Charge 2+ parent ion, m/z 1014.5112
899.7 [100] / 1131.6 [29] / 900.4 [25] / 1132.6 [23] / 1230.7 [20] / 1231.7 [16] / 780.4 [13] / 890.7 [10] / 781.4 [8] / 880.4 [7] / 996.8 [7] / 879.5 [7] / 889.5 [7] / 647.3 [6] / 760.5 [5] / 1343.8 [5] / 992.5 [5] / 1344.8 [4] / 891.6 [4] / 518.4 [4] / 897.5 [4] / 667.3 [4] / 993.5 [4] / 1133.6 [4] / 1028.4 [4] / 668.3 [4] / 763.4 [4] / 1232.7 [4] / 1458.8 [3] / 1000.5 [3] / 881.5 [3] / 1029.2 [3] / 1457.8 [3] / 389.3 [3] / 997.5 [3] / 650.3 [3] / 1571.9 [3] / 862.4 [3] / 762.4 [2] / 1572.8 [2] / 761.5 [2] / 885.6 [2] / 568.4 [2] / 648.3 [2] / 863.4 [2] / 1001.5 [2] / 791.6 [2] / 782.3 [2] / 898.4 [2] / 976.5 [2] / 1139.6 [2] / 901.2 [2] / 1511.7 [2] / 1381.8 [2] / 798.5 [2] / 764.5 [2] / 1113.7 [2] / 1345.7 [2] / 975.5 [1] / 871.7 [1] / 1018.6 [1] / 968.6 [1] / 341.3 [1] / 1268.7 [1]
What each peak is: 389.3 = y3, 518.4 = y4, 647.3 = y5, 648.3 = y5+i, 667.3 = b6-H2O, 760.5 = y6, 761.5 = y6+i, 780.4 = b7-H2O, 879.5 = b8-H2O, 880.4 = b8-NH3, 881.5 = b8-NH3+i, 889.5 = y7, 890.7 = y15-H2O^2, 897.5 = b8, 898.4 = b8+i, 899.7 = y15^2, 992.5 = b9-H2O, 1000.5 = y8-H2O, 1113.7 = y9-H2O, 1131.6 = y9, 1132.6 = y9+i, 1139.6 = b10, 1230.7 = y10, 1231.7 = y10+i, 1268.7 = b11, 1343.8 = y11, 1344.8 = y11+i, 1457.8 = y12, 1458.8 = y12+i, 1571.9 = y13, 1572.8 = y13+i
Putative peptide: ETPENNLVIEELEETLR, 0.99
Modified residues: none; Precursor error: +1.0 ppm; Share of listed intensity explained: 73%; Protein match: CBM20 domain-containing protein (KP509_33G059200, A0A8T2QRB7); Location: 212-228; Protein's organism: Ceratopteris richardii; Observed mass: 2027.008 Da; Stretches of unproven order: E1-T2, P3-E4, I9-E10, T15-R17

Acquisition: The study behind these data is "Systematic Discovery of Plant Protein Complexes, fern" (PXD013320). The sample material stems from Ceratopteris richardii. Enzyme: trypsin. The mass spectrometer was Orbitrap Fusion. Fragments were measured at unit resolution, so match them within 0.5 m/z.